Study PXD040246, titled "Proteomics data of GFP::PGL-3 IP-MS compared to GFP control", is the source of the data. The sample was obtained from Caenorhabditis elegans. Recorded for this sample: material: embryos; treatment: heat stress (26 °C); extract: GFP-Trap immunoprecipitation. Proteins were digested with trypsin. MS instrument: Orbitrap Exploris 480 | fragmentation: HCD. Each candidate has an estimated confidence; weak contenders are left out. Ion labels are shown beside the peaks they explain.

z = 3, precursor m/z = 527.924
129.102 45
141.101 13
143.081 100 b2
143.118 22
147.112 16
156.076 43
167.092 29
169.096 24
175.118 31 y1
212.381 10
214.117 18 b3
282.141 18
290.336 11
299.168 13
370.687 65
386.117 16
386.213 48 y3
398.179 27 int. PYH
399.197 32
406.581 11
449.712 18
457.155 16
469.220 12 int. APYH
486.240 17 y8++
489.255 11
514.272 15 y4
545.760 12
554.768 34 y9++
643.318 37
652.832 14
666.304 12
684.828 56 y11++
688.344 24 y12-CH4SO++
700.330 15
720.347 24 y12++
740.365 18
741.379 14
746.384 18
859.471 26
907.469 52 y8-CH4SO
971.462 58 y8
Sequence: AAAPYHPNM(ox)VQPNR
Estimated probability: 0.99
Runners-up: n/a
Modified residues: oxidation on M9
Share of listed intensity explained: 47%
Bond coverage: 7 of 13
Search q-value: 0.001
Source protein: LIN-65L (lin-65, Q95XN0)
Observed mass: 1580.750 Da
Residues whose order the peaks leave open: P4-Y5, P7-V10, P12-N13